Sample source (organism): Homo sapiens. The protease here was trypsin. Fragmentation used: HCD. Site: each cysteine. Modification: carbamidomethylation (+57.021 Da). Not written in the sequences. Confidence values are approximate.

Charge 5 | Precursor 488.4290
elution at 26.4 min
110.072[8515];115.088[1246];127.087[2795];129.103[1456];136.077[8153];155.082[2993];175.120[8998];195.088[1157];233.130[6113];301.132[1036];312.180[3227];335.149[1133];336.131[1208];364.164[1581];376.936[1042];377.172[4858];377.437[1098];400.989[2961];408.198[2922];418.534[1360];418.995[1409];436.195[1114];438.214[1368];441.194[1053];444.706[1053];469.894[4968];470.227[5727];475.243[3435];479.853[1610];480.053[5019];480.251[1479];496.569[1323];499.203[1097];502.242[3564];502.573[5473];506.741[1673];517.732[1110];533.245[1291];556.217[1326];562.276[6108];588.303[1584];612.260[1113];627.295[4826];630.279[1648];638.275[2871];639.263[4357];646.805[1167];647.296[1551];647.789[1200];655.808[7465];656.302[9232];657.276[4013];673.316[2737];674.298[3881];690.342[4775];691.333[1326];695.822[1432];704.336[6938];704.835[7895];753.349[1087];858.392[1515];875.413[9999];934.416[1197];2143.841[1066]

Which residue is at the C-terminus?
Arginine, symbol R.

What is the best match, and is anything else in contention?
QSHYGTPYPPGPSGHGQQSYHR
P(correct): 99%
Other candidates: -

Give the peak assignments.
110.072 imm H
127.087 int. PG-CO
136.077 imm Y
155.082 int. PG
175.120 y1
195.088 int. GH
301.132 int. HY
312.180 y2
335.149 b3-H2O
336.131 b3-NH3
377.172 b7-H2O++
418.534 y11+++
436.195 int. PSGHG
438.214 y7++
469.894 y13+++
470.227 y13+++ isotope
475.243 y3
499.203 b4-NH3
502.242 y14+++
502.573 y14+++ isotope
506.741 y8++
556.217 b5-NH3
562.276 y4
627.295 y11++
646.805 y12-H2O++
647.296 y12-NH3++
655.808 y12++
657.276 b6-NH3
673.316 y5-NH3
674.298 b6
690.342 y5
695.822 y13-NH3++
704.336 y13++
704.835 y13++ isotope
753.349 b7-H2O
858.392 y7-NH3
875.413 y7
934.416 b8

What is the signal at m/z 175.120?
Ion y1 is the peak at m/z 175.120: the last residue (R), charge 1+.